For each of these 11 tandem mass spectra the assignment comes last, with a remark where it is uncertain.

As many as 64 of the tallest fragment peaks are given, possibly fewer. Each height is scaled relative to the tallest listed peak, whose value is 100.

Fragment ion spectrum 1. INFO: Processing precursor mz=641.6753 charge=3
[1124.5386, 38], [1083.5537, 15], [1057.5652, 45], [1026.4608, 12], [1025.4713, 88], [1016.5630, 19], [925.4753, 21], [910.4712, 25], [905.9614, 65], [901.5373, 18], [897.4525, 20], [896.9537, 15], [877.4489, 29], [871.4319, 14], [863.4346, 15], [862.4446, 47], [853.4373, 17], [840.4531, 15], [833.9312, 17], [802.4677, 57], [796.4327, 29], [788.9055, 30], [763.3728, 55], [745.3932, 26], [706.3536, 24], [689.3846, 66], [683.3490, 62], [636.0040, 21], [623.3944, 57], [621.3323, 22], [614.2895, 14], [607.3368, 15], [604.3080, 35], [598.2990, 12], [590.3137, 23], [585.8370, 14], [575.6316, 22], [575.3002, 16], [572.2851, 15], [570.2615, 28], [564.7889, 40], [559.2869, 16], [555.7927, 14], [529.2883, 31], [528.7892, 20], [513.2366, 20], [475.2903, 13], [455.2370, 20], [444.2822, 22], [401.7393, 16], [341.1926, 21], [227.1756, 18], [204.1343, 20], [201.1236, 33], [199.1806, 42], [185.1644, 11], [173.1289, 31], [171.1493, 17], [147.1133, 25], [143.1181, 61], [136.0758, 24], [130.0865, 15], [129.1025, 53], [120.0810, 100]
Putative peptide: LSFSHIE[Carbamidomethyl]KEILNNHGK
Certainty: low
Alternatives: LSFSH[Carbamidomethyl]IEKEILNNHGK, very low; LSFSHIEK[Carbamidomethyl]EILNNHGK, very low
Precursor neutral mass: 1922.004 Da
Peak annotations, assuming the first:
* 120.08 = immonium F
* 129.10 = y(1)-18
* 130.09 = y(1)-17
* 147.11 = y(1)
* 173.13 = a(2)
* 201.12 = b(2)
* 204.13 = y(2)
* 341.19 = y(3)
* 455.24 = y(4)
* 564.79 = b(9)(2+)
* 572.29 = b(5)
* 621.33 = b(10)(2+)
* 636.00 = parent-17(3+)
* 871.43 = b(7)
* 896.95 = y(15)-17(2+)
* 897.45 = y(15)-17(2+) iso1

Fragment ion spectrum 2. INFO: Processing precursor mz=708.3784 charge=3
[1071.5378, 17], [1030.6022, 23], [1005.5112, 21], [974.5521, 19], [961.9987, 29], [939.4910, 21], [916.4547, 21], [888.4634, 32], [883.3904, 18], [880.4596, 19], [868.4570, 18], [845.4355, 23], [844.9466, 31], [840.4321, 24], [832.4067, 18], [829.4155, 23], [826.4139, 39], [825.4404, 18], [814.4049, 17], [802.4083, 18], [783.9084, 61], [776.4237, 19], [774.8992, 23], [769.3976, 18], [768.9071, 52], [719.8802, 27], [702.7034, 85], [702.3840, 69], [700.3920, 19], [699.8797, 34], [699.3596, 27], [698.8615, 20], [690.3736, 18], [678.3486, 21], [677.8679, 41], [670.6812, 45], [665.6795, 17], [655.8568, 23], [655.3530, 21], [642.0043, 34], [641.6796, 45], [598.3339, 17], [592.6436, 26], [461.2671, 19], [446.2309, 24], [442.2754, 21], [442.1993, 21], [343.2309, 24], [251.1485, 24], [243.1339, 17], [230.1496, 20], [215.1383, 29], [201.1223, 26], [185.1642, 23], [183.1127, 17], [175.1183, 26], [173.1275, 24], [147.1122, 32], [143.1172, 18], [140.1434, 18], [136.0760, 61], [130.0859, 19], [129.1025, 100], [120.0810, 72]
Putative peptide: LSFSHIEKEILNNHGK[Acetyl]SK
Certainty: high
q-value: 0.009
Protein's organism: Homo sapiens
Precursor neutral mass: 2122.113 Da
Peak annotations:
* 120.08 = immonium F
* 129.10 = y(1)-18
* 130.09 = y(1)-17
* 143.12 = immonium K(ac)
* 147.11 = y(1)
* 173.13 = a(2)
* 183.11 = b(2)-18
* 201.12 = b(2)
* 461.27 = y(4)
* 592.64 = y(15)(3+)
* 598.33 = y(5)
* 655.35 = y(11)(2+)
* 655.86 = y(11)(2+) iso1
* 670.68 = y(17)(3+)
* 702.38 = parent-18(3+)
* 702.70 = parent-17(3+)
* 719.88 = y(12)(2+)
* 776.42 = y(13)(2+)
* 814.40 = b(7)
* 826.41 = y(7)
* 844.95 = y(14)(2+)
* 888.46 = y(15)(2+)
* 939.49 = y(8)
* 962.00 = y(16)(2+)
* 1005.51 = y(17)(2+)
* 1071.54 = b(9)

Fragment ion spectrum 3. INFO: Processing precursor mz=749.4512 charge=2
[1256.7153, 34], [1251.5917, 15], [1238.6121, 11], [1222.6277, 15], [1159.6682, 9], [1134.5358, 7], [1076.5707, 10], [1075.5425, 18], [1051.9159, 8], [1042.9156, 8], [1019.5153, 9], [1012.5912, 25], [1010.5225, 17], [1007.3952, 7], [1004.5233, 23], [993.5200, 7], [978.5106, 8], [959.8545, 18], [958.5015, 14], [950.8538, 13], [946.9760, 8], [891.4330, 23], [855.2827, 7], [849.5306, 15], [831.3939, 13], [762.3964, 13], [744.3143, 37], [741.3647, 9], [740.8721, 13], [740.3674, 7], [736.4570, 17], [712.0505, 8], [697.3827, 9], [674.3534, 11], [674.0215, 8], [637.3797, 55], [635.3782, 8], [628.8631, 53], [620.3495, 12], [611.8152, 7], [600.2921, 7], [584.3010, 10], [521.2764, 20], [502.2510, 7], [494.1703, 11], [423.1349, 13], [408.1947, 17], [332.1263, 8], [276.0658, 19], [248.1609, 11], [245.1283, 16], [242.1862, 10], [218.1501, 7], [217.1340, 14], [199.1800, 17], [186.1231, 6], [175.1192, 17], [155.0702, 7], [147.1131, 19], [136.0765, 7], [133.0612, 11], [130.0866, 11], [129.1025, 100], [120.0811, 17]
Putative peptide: LKPFYLVPKH[Carbamidomethyl]AK
Certainty: very low
Alternatives: LKPFYLVPK[Carbamidomethyl]HAK, very low
Precursor neutral mass: 1496.888 Da
Peak annotations, assuming the first:
* 120.08 = immonium F
* 129.10 = y(1)-18
* 130.09 = y(1)-17
* 136.08 = immonium Y
* 147.11 = y(1)
* 218.15 = y(2)
* 242.19 = b(2)
* 408.19 = int. PFY
* 521.28 = int. PFYL
* 620.35 = y(5)-17
* 628.86 = y(10)(2+)
* 637.38 = y(5)
* 849.53 = y(7)
* 1012.59 = y(8)
* 1159.67 = y(9)
* 1256.72 = y(10)

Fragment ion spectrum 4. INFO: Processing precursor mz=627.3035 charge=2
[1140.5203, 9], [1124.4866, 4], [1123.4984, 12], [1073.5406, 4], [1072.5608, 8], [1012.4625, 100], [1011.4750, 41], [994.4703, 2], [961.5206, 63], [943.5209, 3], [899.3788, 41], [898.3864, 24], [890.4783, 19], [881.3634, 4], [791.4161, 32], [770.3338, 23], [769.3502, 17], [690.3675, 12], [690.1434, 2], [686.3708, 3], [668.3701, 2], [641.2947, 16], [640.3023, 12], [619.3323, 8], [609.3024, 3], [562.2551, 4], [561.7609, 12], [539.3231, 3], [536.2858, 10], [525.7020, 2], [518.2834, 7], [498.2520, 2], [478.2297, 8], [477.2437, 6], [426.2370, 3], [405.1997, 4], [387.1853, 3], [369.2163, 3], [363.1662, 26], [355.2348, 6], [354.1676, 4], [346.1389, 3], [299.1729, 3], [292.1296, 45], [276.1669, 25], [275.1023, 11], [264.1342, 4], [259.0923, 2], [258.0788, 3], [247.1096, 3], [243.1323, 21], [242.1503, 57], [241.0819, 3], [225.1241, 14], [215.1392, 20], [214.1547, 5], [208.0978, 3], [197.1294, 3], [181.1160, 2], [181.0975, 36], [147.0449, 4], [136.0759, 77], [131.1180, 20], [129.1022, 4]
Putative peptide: IQLEEYSN[Deamidated]TR
Certainty: high
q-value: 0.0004
Protein's organism: Homo sapiens
Precursor neutral mass: 1252.592 Da
Peak annotations:
* 136.08 = immonium Y
* 214.15 = a(2)
* 215.14 = int. LE-28
* 225.12 = b(2)-17
* 241.08 = int. EE-18
* 242.15 = b(2)
* 243.13 = int. LE
* 259.09 = int. EE
* 276.17 = y(2)
* 355.23 = b(3)
* 478.23 = y(4)
* 561.76 = y(9)-18(2+)
* 562.26 = y(9)-17(2+)
* 641.29 = y(5)
* 770.33 = y(6)
* 881.36 = y(7)-18
* 899.38 = y(7)
* 1012.46 = y(8)
* 1123.50 = y(9)-17
* 1140.52 = y(9)

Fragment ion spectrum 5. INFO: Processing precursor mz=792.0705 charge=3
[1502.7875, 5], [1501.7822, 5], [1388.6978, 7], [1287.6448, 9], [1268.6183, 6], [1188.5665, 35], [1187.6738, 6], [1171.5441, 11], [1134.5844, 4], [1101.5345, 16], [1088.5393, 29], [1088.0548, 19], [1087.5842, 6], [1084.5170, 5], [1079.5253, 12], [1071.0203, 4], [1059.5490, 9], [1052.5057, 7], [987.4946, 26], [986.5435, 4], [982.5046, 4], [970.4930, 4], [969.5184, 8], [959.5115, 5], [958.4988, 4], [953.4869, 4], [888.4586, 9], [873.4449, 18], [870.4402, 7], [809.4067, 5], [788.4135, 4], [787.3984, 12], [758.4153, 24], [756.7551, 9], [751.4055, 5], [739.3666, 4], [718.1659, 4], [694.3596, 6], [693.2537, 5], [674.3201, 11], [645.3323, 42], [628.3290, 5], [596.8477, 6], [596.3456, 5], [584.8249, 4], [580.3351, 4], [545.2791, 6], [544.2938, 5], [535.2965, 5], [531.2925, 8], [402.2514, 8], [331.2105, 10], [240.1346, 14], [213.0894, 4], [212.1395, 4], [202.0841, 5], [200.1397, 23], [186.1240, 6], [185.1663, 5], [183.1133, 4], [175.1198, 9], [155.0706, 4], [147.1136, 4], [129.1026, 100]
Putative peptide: AKPDFK[Carbamidomethyl]ELTVSNNDINEAGVR
Certainty: very low
Alternatives: AKPD[Carbamidomethyl]FKELTVSNNDINEAGVR, very low; AKPDFKE[Carbamidomethyl]LTVSNNDINEAGVR, very low
Precursor neutral mass: 2373.190 Da
Peak annotations, assuming the first:
* 175.12 = y(1)
* 183.11 = b(2)-17
* 200.14 = b(2)
* 202.08 = int. SN
* 213.09 = int. PD
* 331.21 = y(3)
* 402.25 = y(4)
* 531.29 = y(5)
* 535.30 = b(9)-18(2+)
* 544.29 = b(9)(2+)
* 584.82 = b(10)-18(2+)
* 628.33 = b(11)-18(2+)
* 645.33 = y(6)
* 674.32 = int. PDFK[Carbamidomethyl]E
* 694.36 = b(12)(2+)
* 758.42 = y(7)
* 787.40 = int. PDFK[Carbamidomethyl]EL
* 873.44 = b(7)
* 969.52 = b(8)-17
* 986.54 = b(8)
* 987.49 = y(9)
* 1079.53 = y(19)-17(2+)
* 1084.52 = y(10)-17
* 1087.58 = b(9)
* 1088.05 = y(19)(2+)
* 1101.53 = y(10)
* 1171.54 = y(11)-17
* 1188.57 = y(11)
* 1287.64 = y(12)
* 1388.70 = y(13)
* 1501.78 = b(13)
* 1502.79 = b(13) iso1

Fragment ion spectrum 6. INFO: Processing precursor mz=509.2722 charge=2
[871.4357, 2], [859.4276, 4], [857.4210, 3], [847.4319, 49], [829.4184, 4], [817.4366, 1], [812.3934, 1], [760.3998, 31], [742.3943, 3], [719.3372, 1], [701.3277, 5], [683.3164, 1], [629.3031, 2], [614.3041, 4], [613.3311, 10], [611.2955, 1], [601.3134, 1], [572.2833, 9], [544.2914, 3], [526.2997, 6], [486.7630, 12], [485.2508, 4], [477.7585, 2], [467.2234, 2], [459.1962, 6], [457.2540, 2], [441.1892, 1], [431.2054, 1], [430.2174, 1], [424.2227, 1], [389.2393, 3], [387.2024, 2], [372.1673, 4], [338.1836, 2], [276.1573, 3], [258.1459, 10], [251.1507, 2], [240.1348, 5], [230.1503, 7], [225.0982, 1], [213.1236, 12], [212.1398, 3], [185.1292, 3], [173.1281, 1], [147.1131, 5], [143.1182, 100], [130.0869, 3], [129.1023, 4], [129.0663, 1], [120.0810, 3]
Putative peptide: [Carbamidomethyl]-LSFSHIEK
Certainty: moderate
Precursor neutral mass: 1016.530 Da
Peak annotations:
* 120.08 = immonium F
* 129.10 = y(1)-18
* 130.09 = y(1)-17
* 143.12 = a(1)
* 147.11 = y(1)
* 225.10 = int. SH
* 230.15 = a(2)
* 240.13 = b(2)-18
* 251.15 = int. HI
* 258.15 = b(2)
* 276.16 = y(2)
* 338.18 = int. SHI
* 372.17 = int. FSH
* 387.20 = b(3)-18
* 389.24 = y(3)
* 424.22 = y(7)(2+)
* 459.20 = int. SFSH
* 467.22 = int. SHIE
* 485.25 = int. FSHI
* 526.30 = y(4)
* 601.31 = a(5)
* 611.30 = b(5)-18
* 613.33 = y(5)
* 629.30 = b(5)
* 742.39 = b(6)
* 760.40 = y(6)
* 829.42 = y(7)-18
* 847.43 = y(7)
* 871.44 = b(7)

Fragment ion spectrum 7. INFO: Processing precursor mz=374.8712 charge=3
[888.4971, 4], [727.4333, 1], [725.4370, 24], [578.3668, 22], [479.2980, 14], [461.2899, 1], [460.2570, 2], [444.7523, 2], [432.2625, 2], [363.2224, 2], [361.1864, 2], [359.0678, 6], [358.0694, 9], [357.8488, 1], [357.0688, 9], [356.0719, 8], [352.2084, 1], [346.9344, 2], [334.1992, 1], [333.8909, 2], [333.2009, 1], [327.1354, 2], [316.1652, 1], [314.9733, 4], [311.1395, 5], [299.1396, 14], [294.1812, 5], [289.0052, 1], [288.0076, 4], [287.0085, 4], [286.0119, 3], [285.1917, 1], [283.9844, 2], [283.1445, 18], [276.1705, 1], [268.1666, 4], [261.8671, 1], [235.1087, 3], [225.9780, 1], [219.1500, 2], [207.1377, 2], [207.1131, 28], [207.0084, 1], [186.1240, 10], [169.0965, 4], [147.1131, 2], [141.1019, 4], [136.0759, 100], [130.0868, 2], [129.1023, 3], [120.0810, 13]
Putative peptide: AYYFVK[Carbamidomethyl]FK
Certainty: high
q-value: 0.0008
Protein's organism: Homo sapiens
Precursor neutral mass: 1121.592 Da
Peak annotations:
* 120.08 = immonium F
* 129.10 = y(1)-18
* 130.09 = y(1)-17
* 136.08 = immonium Y
* 147.11 = y(1)
* 207.11 = a(2)
* 235.11 = b(2)
* 276.17 = y(2)-18
* 283.14 = int. YF-28
* 285.19 = int. VK[Carbamidomethyl]
* 294.18 = y(2)
* 299.14 = int. YY-28
* 311.14 = int. YF
* 327.14 = int. YY
* 363.22 = y(5)(2+)
* 432.26 = int. FVK[Carbamidomethyl]
* 444.75 = y(6)(2+)
* 461.29 = y(3)-18
* 479.30 = y(3)
* 578.37 = y(4)
* 725.44 = y(5)
* 888.50 = y(6)

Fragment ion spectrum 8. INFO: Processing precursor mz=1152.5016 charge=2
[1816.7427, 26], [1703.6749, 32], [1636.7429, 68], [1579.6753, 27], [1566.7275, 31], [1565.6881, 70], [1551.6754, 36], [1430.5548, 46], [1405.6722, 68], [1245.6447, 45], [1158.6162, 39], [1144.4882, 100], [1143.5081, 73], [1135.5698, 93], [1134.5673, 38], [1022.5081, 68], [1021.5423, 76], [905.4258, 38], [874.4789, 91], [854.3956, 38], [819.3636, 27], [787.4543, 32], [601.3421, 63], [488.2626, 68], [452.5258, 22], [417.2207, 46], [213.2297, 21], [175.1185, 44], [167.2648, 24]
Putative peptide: SC[Propionamide]SFTAAC[Carbamidomethyl]C[Carbamidomethyl]SHFSSVLAQNR
Certainty: moderate
Precursor neutral mass: 2302.989 Da
Peak annotations:
* 175.12 = y(1)
* 417.22 = y(3)
* 488.26 = y(4)
* 601.34 = y(5)
* 787.45 = y(7)
* 854.40 = y(15)(2+)
* 874.48 = y(8)
* 1021.54 = y(9)
* 1143.51 = parent-18(2+)
* 1158.62 = y(10)
* 1245.64 = y(11)
* 1405.67 = y(12)
* 1430.55 = b(12)
* 1565.69 = y(13)
* 1636.74 = y(14)
* 1703.67 = b(15)
* 1816.74 = b(16)

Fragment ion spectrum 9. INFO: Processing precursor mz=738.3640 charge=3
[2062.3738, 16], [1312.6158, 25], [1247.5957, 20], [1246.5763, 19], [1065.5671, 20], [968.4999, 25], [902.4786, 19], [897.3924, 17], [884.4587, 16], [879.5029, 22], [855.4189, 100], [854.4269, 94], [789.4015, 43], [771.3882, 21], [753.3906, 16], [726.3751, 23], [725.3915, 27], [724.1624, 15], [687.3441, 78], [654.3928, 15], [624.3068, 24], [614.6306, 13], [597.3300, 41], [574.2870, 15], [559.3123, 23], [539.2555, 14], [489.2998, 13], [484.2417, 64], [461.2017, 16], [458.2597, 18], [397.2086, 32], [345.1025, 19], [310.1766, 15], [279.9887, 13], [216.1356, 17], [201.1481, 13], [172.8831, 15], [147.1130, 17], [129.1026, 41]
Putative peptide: SKELTTEIDN[Deamidated]NIEQISSYK
Certainty: very low
Alternatives: SKELTTEIDNN[Deamidated]IEQISSYK, very low; SKELTTEIDNNIEQ[Deamidated]ISSYK, very low
Protein's organism: Homo sapiens
Precursor neutral mass: 2212.070 Da
Peak annotations, assuming the first:
* 129.10 = y(1)-18
* 147.11 = y(1)
* 216.14 = b(2)
* 310.18 = y(2)
* 345.10 = int. DN[Deamidated]N
* 397.21 = y(3)
* 458.26 = b(4)
* 484.24 = y(4)
* 559.31 = b(5)
* 597.33 = y(5)
* 725.39 = y(6)
* 771.39 = b(7)-18
* 789.40 = b(7)
* 854.43 = y(7)
* 884.46 = b(8)-18
* 902.48 = b(8)
* 1246.58 = b(11)

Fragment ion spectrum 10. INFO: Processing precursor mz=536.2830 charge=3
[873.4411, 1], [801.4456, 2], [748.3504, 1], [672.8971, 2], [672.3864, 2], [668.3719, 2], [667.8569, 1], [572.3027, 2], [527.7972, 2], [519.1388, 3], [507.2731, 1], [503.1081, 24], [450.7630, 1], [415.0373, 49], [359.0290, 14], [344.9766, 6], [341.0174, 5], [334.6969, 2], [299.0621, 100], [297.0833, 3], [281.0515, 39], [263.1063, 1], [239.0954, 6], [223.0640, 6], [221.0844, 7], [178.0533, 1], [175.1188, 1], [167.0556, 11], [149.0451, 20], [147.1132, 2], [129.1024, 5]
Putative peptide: SGGASHSELIHN[Deamidated]LRK
Certainty: low
Precursor neutral mass: 1605.827 Da
Peak annotations:
* 129.10 = y(1)-18
* 147.11 = y(1)
* 334.70 = y(5)(2+)
* 507.27 = y(14)(3+)
* 667.86 = y(11)(2+)
* 668.37 = y(5)

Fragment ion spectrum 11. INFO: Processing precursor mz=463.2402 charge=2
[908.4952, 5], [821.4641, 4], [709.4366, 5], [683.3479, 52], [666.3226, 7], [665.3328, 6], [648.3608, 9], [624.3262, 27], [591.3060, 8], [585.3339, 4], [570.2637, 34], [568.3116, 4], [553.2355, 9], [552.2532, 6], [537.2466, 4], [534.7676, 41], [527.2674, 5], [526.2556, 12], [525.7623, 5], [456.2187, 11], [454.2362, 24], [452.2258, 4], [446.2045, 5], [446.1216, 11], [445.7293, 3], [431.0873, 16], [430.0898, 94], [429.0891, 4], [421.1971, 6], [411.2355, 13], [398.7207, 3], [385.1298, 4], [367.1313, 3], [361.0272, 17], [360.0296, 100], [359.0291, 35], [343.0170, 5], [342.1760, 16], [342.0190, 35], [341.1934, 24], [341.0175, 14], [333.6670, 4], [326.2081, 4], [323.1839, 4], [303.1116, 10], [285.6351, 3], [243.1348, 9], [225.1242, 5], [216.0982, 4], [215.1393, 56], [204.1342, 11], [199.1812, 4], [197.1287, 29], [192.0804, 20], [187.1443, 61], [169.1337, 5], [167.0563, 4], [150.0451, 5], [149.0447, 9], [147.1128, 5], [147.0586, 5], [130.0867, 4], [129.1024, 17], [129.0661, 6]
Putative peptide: EILNN[Deamidated]HGK
Certainty: very high
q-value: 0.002
Protein's organism: Homo sapiens
Precursor neutral mass: 924.466 Da
Peak annotations:
* 129.10 = y(1)-18
* 130.09 = y(1)-17
* 147.11 = y(1)
* 204.13 = y(2)
* 215.14 = a(2)
* 225.12 = b(2)-18
* 243.13 = b(2)
* 285.64 = y(5)(2+)
* 323.18 = y(3)-18
* 333.67 = y(6)-17(2+)
* 341.19 = y(3)
* 342.18 = y(6)(2+)
* 398.72 = y(7)(2+)
* 454.24 = parent-18(2+)
* 456.22 = y(4)
* 553.24 = y(5)-17
* 570.26 = y(5)
* 666.32 = y(6)-17
* 683.35 = y(6)

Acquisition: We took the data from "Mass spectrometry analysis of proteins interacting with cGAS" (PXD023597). The sample was taken from Homo sapiens. Protease: trypsin. Fragmentation was carried out by HCD, with LTQ Orbitrap Elite as the instrument.